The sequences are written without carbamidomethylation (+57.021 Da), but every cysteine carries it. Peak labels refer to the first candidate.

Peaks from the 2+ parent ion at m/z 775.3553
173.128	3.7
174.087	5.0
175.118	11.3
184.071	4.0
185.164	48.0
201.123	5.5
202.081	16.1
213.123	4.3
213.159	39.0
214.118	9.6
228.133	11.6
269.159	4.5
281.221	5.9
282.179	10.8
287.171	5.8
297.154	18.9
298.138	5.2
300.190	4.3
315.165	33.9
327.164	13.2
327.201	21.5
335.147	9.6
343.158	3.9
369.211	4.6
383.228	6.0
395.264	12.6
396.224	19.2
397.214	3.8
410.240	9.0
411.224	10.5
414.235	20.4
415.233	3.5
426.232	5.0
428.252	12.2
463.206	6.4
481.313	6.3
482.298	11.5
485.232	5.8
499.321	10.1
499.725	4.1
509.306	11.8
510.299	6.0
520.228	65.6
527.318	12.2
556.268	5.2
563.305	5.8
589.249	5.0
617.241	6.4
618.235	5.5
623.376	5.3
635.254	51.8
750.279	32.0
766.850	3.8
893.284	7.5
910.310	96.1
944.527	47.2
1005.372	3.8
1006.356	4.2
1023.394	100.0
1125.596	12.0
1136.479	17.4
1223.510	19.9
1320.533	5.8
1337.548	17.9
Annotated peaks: 175.118 (y1 +R) | 335.147 (y2 +C) | 463.206 (y3 +Q) | 520.228 (y4 +G) | 635.254 (y5 +N[Deamidated]) | 750.279 (y6 +D) | 910.310 (y7 +C) | 1023.394 (y8 +L) | 1136.479 (y9 +L) | 1223.510 (y10 +S) | 1337.548 (y11 +N) | 213.159 (b2 +VL) | 327.201 (b3 +N) | 414.235 (b4 +S) | 527.318 (b5 +L) | 893.284 (y7-NH3) | 1320.533 (y11-NH3) | 396.224 (b4-H2O) | 509.306 (b5-H2O) | 623.376 (b6-NH3) | 185.164 (a2) | 499.321 (a5) | 766.850 (precursor-NH3²⁺) | 173.128 (int(SL-CO)) | 174.087 (int(NS-CO)) | 184.071 (int(NS-H2O)) | 201.123 (int(SL)) | 202.081 (int(NS)) | 228.133 (int(LN)) | 297.154 (int(LNS-H2O)) | 315.165 (int(LNS)) | 428.252 (int(LNSL))
First choice: VLNSLLCDN[Deamidated]GQCR [99%]
Modified residues: deamidation on N9
Molecular formula: C61H104N20O23S2
Bond coverage: 11 of 12
From protein: Fibrillin-1 (FBN1, P35555)
Residues: 770-782
Neutral mass: 1548.696 Da
Residues the ladder does not order: V1-L2

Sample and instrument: Organism: Homo sapiens. Sample details: material: colorectal tissue, microdissected cells (FFPE); clinical group: cancer. Peptides were fragmented with HCD.